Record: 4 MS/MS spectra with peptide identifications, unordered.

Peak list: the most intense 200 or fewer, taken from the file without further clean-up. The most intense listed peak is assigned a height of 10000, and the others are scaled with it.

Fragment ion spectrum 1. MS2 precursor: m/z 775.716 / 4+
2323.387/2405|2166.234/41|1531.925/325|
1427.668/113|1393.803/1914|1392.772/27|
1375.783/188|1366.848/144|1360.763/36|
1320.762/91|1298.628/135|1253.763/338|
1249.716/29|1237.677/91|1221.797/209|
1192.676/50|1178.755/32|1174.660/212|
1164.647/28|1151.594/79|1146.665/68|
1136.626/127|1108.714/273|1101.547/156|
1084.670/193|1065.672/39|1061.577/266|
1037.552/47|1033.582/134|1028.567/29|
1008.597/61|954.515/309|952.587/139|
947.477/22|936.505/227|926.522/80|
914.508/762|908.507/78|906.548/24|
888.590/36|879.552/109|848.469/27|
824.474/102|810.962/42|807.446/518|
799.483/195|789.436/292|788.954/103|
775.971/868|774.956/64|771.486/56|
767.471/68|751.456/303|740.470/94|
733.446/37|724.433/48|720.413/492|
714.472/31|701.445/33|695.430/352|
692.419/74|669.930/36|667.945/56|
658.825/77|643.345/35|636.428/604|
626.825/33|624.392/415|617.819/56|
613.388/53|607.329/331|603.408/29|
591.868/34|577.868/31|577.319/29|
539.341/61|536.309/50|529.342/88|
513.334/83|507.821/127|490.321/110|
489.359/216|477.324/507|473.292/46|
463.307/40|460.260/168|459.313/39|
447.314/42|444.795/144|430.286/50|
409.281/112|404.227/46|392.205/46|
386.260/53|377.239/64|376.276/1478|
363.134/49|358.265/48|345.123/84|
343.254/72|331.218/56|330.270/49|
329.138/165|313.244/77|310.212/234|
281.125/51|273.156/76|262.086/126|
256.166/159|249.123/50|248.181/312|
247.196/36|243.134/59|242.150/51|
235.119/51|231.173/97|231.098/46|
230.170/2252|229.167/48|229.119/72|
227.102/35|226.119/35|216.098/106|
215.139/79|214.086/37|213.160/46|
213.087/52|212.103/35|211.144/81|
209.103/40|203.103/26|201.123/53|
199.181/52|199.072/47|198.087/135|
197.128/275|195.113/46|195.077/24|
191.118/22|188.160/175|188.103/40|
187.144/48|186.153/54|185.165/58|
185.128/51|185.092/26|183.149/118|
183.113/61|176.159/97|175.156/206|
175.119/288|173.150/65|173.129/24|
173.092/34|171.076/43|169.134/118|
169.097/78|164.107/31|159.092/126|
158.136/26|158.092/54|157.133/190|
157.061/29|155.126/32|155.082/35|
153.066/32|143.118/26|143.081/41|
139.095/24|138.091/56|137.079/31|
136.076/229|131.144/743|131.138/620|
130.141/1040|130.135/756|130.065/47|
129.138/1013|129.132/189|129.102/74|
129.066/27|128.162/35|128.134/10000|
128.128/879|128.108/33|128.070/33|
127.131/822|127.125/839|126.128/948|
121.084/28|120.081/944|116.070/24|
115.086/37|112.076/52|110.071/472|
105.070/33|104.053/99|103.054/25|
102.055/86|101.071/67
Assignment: [TMT6plex]-LAK[TMT6plex]ENAPAIIFIDEIDAIATK[TMT6plex]R (90%)
Interpreted peaks: 102.055 [E immonium]; 120.081 [F immonium]; 121.084 [F immonium 13C]; 126.128 [reporter ion]; 127.125 [reporter ion]; 127.131 [reporter ion]; 128.128 [reporter ion]; 128.134 [reporter ion]; 129.132 [reporter ion]; 129.138 [reporter ion]; 130.135 [reporter ion]; 130.141 [reporter ion]; 131.138 [reporter ion]; 131.144 [reporter ion]; 158.092 [y1-NH3]; 175.119 [y1]; 230.170 [whole tag]; 231.173 [whole tag 13C]; 343.254 [b1]; 409.281 [y5^2]; 444.795 [y6^2]; 507.821 [b5^2]; 591.868 [b7^2]; 740.470 [b10^2]; 810.962 [y12^2]; 888.590 [y6]; 1253.763 [b8]; 1360.763 [y10]; 1366.848 [b9]

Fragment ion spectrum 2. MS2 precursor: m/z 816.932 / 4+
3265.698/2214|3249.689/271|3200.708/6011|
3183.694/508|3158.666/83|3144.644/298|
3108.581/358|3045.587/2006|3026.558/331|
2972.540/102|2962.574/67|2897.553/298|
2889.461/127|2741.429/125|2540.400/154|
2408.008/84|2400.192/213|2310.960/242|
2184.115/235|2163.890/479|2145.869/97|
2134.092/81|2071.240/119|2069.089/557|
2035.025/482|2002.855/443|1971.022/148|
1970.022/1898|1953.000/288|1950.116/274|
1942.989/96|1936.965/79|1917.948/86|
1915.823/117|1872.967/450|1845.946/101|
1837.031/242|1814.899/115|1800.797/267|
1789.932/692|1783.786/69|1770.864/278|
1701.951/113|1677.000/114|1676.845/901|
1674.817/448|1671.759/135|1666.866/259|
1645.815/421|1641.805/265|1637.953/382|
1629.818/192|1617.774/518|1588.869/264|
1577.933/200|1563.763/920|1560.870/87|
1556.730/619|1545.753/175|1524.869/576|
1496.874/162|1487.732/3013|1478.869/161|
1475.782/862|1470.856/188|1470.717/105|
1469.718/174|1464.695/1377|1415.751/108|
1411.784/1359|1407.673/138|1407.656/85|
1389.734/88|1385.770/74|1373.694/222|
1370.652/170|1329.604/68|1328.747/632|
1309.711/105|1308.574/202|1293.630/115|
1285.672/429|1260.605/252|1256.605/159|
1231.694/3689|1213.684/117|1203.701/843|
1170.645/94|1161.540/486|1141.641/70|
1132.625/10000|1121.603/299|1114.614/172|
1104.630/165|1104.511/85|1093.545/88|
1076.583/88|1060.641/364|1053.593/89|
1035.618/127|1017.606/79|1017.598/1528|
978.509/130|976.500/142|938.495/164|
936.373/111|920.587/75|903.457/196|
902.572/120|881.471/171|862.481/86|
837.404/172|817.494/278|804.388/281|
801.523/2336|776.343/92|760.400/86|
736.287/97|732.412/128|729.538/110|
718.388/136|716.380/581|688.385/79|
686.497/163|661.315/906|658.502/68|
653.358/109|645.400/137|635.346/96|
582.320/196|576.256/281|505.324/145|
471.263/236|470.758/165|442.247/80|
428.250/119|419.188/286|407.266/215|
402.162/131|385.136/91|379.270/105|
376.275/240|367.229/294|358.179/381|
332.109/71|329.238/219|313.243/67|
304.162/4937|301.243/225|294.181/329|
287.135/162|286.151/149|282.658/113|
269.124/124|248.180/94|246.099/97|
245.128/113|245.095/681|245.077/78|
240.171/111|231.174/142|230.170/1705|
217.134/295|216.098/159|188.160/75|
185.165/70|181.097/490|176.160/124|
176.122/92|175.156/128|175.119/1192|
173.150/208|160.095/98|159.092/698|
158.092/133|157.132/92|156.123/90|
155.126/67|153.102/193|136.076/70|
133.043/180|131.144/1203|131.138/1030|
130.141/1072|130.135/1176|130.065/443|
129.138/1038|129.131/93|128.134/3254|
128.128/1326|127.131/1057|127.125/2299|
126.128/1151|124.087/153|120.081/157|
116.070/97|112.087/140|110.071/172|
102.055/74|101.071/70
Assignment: [TMT6plex]-VK[TMT6plex]DTDDVPM[Oxidation]ILVGNK[TMT6plex]C[Carbamidomethyl]DLEDER (99%)
Interpreted peaks: 102.055 [E immonium]; 112.087 [R-NH3 immonium]; 126.128 [reporter ion]; 127.125 [reporter ion]; 127.131 [reporter ion]; 128.128 [reporter ion]; 128.134 [reporter ion]; 129.131 [reporter ion]; 129.138 [reporter ion]; 130.135 [reporter ion]; 130.141 [reporter ion]; 131.138 [reporter ion]; 131.144 [reporter ion]; 133.043 [C(cam) immonium]; 158.092 [y1-NH3]; 175.119 [y1]; 176.122 [y1 13C]; 230.170 [whole tag]; 231.174 [whole tag 13C]; 245.077 [internal ED]; 245.095 [internal PM[Oxidation]]; 246.099 [internal PM[Oxidation] 13C]; 286.151 [y2-H2O]; 287.135 [y2-NH3]; 301.243 [a1]; 304.162 [y2]; 329.238 [b1]; 332.109 [internal DTD]; 358.179 [internal PM[Oxidation]I]; 402.162 [y3-NH3]; 419.188 [y3]; 471.263 [internal PM[Oxidation]IL]; 658.502 [a2]; 661.315 [y5]; 686.497 [b2]; 776.343 [y6]; 801.523 [b3]; 902.572 [b4]; 936.373 [y7]; 1017.598 [b5]; 1104.630 [a6]; 1114.614 [b6-H2O]; 1132.625 [b6]; 1203.701 [a7]; 1213.684 [b7-H2O]; 1231.694 [b7]; 1293.630 [y8]; 1328.747 [b8]; 1407.673 [y9]; 1411.784 [b9-CH4SO]; 1464.695 [y10]; 1475.782 [b9]; 1524.869 [b10-CH4SO]; 1545.753 [y11-H2O]; 1560.870 [a10]; 1563.763 [y11]; 1588.869 [b10]; 1637.953 [b11-CH4SO]; 1676.845 [y12]; 1701.951 [b11]; 1789.932 [y13]; 1872.967 [y14-CH4SO]; 1936.965 [y14]; 1970.022 [y15-CH4SO]; 1971.022 [y15-CH4SO 13C]; 2069.089 [y16-CH4SO]; 2184.115 [y17-CH4SO]; 2400.192 [y19-CH4SO]; 2540.400 [b17-CH4SO]; 2897.553 [b20-CH4SO]

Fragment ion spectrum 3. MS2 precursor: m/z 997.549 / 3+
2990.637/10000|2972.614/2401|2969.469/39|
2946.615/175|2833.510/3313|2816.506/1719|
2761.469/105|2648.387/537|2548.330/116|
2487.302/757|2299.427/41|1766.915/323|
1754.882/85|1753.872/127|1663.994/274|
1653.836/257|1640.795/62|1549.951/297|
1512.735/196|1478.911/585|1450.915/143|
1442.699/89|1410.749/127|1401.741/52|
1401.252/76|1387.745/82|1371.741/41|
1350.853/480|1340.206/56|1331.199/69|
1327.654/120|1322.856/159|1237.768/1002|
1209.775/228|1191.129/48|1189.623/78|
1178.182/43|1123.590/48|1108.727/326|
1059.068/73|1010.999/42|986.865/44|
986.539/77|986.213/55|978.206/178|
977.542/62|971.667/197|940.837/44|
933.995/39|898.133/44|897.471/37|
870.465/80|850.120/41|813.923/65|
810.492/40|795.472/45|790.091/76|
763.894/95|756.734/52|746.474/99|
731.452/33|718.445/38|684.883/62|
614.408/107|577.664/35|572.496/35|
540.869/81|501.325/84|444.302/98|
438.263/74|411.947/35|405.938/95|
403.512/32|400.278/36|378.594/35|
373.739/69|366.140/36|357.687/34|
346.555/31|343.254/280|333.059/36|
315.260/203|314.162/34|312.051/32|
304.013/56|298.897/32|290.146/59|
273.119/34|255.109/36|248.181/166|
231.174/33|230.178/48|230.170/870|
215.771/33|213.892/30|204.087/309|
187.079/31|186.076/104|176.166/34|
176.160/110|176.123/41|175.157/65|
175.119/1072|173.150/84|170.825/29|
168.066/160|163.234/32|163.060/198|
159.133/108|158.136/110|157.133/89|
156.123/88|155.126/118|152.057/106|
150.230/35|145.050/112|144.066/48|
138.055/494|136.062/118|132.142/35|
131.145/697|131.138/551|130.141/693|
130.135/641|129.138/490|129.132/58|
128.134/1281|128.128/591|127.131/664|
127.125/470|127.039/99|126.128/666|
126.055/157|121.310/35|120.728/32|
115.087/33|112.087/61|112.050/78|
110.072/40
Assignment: [TMT6plex]-LTGIK[TMT6plex]HELQANC[Carbamidomethyl]YEEVK[TMT6plex]DR (99%)
Interpreted peaks: 110.072 [H immonium]; 112.087 [R-NH3 immonium]; 126.128 [reporter ion]; 127.125 [reporter ion]; 127.131 [reporter ion]; 128.128 [reporter ion]; 128.134 [reporter ion]; 129.132 [reporter ion]; 129.138 [reporter ion]; 130.135 [reporter ion]; 130.141 [reporter ion]; 131.138 [reporter ion]; 131.145 [reporter ion]; 132.142 [reporter ion 13C]; 175.119 [y1]; 176.123 [y1 13C]; 230.170 [whole tag]; 231.174 [whole tag 13C]; 273.119 [y2-NH3]; 290.146 [y2]; 315.260 [a1]; 343.254 [b1]; 373.739 [y4^2]; 438.263 [y5^2]; 444.302 [b2]; 501.325 [b3]; 614.408 [b4]; 731.452 [b9-NH3^2]; 746.474 [y4]; 971.667 [b5]; 1108.727 [b6]; 1209.775 [a7]; 1237.768 [b7]; 1322.856 [a8]; 1327.654 [y8]; 1350.853 [b8]; 1450.915 [a9]; 1478.911 [b9]; 1512.735 [y10]; 1549.951 [b10]; 1640.795 [y11]; 1663.994 [b11]; 1753.872 [y12]; 1754.882 [y12 13C]; 2648.387 [y18]; 2816.506 [b18]; 2990.637 [precursor]

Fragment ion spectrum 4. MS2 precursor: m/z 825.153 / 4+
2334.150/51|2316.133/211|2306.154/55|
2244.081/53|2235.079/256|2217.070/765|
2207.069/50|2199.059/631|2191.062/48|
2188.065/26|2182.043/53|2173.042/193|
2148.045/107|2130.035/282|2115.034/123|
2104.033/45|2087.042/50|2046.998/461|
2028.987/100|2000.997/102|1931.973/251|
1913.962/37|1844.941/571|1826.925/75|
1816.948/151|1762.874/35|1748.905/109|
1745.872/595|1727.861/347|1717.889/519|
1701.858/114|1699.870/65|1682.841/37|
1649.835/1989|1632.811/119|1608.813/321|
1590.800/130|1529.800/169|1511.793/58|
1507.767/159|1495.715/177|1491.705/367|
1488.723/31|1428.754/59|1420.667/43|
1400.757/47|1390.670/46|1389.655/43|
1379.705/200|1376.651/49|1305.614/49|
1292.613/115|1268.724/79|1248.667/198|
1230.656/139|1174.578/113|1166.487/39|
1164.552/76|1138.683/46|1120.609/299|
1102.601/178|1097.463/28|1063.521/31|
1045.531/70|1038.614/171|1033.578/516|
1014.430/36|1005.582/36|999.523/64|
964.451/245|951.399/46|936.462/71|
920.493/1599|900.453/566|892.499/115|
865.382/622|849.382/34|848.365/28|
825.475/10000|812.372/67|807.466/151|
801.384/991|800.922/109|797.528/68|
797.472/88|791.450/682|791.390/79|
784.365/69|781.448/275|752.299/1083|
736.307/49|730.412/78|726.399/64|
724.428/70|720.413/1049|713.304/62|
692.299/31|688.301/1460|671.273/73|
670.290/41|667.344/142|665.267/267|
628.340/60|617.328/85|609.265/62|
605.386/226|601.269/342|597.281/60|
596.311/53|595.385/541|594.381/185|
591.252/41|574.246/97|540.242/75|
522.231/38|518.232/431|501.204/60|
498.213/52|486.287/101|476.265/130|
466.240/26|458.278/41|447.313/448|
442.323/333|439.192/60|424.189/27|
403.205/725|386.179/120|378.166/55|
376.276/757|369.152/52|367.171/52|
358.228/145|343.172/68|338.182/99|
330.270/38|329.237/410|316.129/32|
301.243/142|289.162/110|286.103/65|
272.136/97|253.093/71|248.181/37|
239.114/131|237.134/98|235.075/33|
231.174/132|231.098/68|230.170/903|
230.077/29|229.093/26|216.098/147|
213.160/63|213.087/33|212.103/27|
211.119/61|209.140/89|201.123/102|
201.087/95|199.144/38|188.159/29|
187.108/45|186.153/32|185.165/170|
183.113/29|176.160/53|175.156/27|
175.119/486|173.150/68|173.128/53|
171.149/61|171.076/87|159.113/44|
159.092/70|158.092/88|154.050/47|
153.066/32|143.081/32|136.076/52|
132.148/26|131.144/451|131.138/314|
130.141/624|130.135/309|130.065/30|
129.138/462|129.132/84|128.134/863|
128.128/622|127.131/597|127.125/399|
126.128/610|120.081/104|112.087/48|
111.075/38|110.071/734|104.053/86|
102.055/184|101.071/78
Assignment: [TMT6plex]-VLYDAELSQMQTHVSDTSVVLSM[Oxidation]DNNR (99%)
Interpreted peaks: 101.071 [Q immonium]; 102.055 [E immonium]; 104.053 [M immonium]; 110.071 [H immonium]; 111.075 [H immonium 13C]; 112.087 [R-NH3 immonium]; 126.128 [reporter ion]; 127.125 [reporter ion]; 127.131 [reporter ion]; 128.128 [reporter ion]; 128.134 [reporter ion]; 129.132 [reporter ion]; 129.138 [reporter ion]; 130.135 [reporter ion]; 130.141 [reporter ion]; 131.138 [reporter ion]; 131.144 [reporter ion]; 132.148 [reporter ion 13C]; 136.076 [Y immonium]; 158.092 [y1-NH3]; 159.113 [internal VS-CO]; 171.149 [internal VV-CO]; 173.128 [internal LS-CO]; 175.119 [y1]; 183.113 [internal LS-H2O]; 185.165 [internal VL-CO]; 187.108 [internal VS]; 199.144 [internal VV]; 201.087 [internal AE]; 201.123 [internal LS]; 209.140 [internal HV-CO]; 211.119 [internal TH-CO]; 213.160 [internal VL]; 216.098 [internal SQ]; 229.093 [internal NN]; 230.077 [internal DN]; 230.170 [whole tag]; 231.174 [whole tag 13C]; 235.075 [internal SM[Oxidation]]; 237.134 [internal HV]; 239.114 [internal TH]; 272.136 [y2-NH3]; 289.162 [y2]; 301.243 [a1]; 329.237 [b1]; 338.182 [internal THV]; 367.171 [internal QTH]; 386.179 [y3-NH3]; 403.205 [y3]; 424.189 [y7-H2O^2]; 439.192 [internal HVSD]; 442.323 [b2]; 466.240 [internal QTHV]; 498.213 [internal MQTH]; 501.204 [y4-NH3]; 518.232 [y4]; 601.269 [y5-CH4SO]; 605.386 [b3]; 665.267 [y5]; 688.301 [y6-CH4SO]; 720.413 [b4]; 752.299 [y6]; 791.450 [b5]; 801.384 [y7-CH4SO]; 865.382 [y7]; 892.499 [a6]; 900.453 [y8-CH4SO]; 920.493 [b6]; 964.451 [y8]; 999.523 [y9-CH4SO]; 1005.582 [a7]; 1033.578 [b7]; 1063.521 [y9]; 1102.601 [b8-H2O]; 1120.609 [b8]; 1230.656 [b9-H2O]; 1248.667 [b9]; 1379.705 [b10]; 1389.655 [y13-CH4SO]; 1390.670 [y13-CH4SO 13C]; 1488.723 [y14-CH4SO]; 1507.767 [b11]; 1590.800 [b12-H2O]; 1608.813 [b12]; 1727.861 [b13-H2O]; 1745.872 [b13]; 1816.948 [a14]; 1826.925 [b14-H2O]; 1844.941 [b14]; 1913.962 [b15-H2O]; 1931.973 [b15]; 2028.987 [b16-H2O]; 2046.998 [b16]; 2130.035 [b17-H2O]; 2148.045 [b17]; 2217.070 [b18-H2O]; 2235.079 [b18]; 2306.154 [a19]; 2316.133 [b19-H2O]; 2334.150 [b19]

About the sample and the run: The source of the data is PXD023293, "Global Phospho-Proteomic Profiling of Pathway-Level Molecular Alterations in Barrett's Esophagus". Source species: Homo sapiens. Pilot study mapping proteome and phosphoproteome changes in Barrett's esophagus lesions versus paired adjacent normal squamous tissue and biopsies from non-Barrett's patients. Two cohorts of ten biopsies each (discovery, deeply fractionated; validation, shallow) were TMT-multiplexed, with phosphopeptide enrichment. Peptides were produced with trypsin as the protease. For these measurements the instrument was Q Exactive HF-X. Note that fragments of known charge are reported as if singly charged.